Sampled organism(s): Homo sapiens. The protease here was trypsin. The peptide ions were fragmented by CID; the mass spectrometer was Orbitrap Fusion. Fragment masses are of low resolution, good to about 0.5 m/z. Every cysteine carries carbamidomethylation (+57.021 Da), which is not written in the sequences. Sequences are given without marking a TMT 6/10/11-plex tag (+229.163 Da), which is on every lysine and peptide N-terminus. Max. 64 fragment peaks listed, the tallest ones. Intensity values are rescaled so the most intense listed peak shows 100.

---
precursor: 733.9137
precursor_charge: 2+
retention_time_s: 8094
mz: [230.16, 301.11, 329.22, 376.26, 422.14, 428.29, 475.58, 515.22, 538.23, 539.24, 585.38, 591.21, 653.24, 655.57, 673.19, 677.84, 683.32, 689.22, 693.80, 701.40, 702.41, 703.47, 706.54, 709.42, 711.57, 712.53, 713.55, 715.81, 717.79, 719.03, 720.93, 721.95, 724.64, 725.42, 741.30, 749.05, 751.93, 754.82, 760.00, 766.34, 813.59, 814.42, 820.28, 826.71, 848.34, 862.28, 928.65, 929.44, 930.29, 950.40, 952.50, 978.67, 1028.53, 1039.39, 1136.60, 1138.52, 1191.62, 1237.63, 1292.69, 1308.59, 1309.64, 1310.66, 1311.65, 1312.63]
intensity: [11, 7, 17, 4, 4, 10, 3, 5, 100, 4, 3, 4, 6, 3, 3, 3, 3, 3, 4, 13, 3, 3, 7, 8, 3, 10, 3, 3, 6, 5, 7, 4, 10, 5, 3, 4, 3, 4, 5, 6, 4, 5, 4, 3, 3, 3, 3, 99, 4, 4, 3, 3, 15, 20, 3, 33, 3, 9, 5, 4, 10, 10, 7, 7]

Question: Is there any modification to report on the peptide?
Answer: No, none to report.

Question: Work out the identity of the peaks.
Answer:
301.11: a1
329.22: b1
422.14: y3-NH3
428.29: b2
515.22: b3
538.23: y4
539.24: y4 isotope
653.24: y5
683.32: b4-H2O
701.40: b4
702.41: b4 isotope
724.64: precursor-H2O^2
766.34: y6
814.42: b5
929.44: b6
930.29: b6 isotope
952.50: y7
1028.53: b7
1039.39: y8
1138.52: y9
1191.62: b8
1292.69: b9

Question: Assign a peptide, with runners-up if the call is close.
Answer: VVSWIDVYTR (almost certain, 99%)

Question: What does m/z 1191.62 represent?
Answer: m/z 1191.62: b8, the first 8 residues (VVSWIDVY), charge 1+.

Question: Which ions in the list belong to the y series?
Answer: y4, y5, y6, y7, y8 and y9.

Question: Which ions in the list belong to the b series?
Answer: b1, b2, b3, b4, b5, b6, b7, b8 and b9.